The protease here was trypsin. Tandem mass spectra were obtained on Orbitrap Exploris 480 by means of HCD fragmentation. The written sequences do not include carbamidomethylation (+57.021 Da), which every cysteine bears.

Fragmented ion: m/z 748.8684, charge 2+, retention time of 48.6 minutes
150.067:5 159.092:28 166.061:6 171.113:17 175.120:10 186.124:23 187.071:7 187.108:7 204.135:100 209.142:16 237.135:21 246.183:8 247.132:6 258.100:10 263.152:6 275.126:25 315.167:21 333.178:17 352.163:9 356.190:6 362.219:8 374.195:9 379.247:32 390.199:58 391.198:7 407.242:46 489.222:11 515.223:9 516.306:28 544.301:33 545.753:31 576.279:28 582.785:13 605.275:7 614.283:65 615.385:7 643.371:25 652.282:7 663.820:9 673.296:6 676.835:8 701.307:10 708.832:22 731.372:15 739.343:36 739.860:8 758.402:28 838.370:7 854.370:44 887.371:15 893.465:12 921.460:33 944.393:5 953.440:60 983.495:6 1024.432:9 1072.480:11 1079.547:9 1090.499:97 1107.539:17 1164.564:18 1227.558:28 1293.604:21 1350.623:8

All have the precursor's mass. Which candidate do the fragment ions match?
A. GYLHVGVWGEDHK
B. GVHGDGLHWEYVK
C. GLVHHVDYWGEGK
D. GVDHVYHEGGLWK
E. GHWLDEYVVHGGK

It's C: GLVHHVDYWGEGK.

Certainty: 0.99
Peak annotations:
y2	204.135
y9	1090.499
y10²⁺	614.283
y8	953.440
y4	390.199
b4	407.242
y7	854.370
y6	739.343
b8	921.460
b5	544.301
a4	379.247
y9²⁺	545.753
b7	758.402
y10	1227.558
y5	576.279
a5	516.306
imm. W	159.092
int. HH	275.126
b6	643.371
y2-H2O	186.124
y3-H2O	315.167
b11	1293.604
int. VH	237.135
b10	1164.564
b2	171.113
b9	1107.539
y3	333.178
int. VH-CO	209.142
b10²⁺	582.785
a8	893.465
int. HHVD	489.222
y9-H2O	1072.480
int. VHH	374.195
y11²⁺	663.820
int. HVD	352.163
a9	1079.547
int. HVDY	515.223
parent-H2O²⁺	739.860
b12	1350.623
y2-NH3	187.108
y10-H2O²⁺	605.275
int. GE	187.071
int. HH-CO	247.132